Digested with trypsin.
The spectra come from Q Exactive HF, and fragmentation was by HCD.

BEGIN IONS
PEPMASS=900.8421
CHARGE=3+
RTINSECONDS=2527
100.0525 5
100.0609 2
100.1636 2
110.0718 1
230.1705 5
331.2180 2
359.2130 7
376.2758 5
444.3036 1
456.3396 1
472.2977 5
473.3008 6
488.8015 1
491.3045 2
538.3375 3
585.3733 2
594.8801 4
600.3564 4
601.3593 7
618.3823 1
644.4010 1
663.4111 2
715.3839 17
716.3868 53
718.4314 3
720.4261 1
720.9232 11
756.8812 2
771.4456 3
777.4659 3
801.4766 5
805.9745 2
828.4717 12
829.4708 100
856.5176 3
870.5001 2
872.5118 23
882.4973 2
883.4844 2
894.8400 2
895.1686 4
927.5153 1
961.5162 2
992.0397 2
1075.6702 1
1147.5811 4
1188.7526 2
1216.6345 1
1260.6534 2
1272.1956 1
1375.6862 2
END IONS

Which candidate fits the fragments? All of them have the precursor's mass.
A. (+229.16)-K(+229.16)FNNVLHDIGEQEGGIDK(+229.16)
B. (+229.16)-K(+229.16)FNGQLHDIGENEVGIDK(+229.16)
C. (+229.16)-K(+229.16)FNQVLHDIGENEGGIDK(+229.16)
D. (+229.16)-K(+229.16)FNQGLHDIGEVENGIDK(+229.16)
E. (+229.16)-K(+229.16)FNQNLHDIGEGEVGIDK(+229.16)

Answer: C

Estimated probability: 0.99
Explained peaks:
mz,ion
829.47,y6-H2O
720.92,b8^2
230.17,tag ion
376.28,y1
895.17,prec-NH3^3
594.88,b6^2
1147.58,y9
777.47,b9^2
718.43,y5
538.34,b5^2
663.41,b7^2
894.84,prec-H2O^3
1260.65,y10
1188.75,b6
1375.69,y11
756.88,y12^2
992.04,b13^2
961.52,y7
870.50,b11^2
805.97,b10^2
491.30,y2
110.07,imm(H)
1075.67,b5
488.80,b4^2
927.52,b12^2